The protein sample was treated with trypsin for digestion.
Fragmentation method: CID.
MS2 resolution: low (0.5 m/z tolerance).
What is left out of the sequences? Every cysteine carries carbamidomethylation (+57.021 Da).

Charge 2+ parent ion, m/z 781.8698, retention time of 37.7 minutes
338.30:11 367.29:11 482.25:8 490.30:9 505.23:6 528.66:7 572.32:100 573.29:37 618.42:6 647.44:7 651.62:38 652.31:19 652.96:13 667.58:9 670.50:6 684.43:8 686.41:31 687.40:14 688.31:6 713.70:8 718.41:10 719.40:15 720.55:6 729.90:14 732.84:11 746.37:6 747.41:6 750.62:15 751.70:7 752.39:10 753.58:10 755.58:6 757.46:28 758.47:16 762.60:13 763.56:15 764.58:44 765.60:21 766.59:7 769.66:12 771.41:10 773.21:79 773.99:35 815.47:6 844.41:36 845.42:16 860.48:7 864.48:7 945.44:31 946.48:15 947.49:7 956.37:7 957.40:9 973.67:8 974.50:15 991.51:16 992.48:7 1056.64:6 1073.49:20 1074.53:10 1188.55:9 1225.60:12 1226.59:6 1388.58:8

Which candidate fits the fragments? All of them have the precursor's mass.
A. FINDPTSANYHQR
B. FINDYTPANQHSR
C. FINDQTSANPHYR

Option: C; peptide: FINDQTSANPHYR.

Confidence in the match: firm
Fragment annotation: y2 (338.30), b4 (490.30), y4 (572.32), y4 iso1 (573.29), b5 (618.42), y11 2+ (651.62), y5 (686.41), y5 iso1 (687.40), b6 (719.40), b6 iso1 (720.55), y6 (757.46), y6 iso1 (758.47), prec-H2O 2+ (773.21), y7 (844.41), y7 iso1 (845.42), b8-NH3 (860.48), y8 (945.44), y8 iso1 (946.48), b9-NH3 (974.50), b9 (991.51), b9 iso1 (992.48), y9-NH3 (1056.64), y9 (1073.49), y9 iso1 (1074.53), y10 (1188.55), b11 (1225.60), b11 iso1 (1226.59), b12 (1388.58)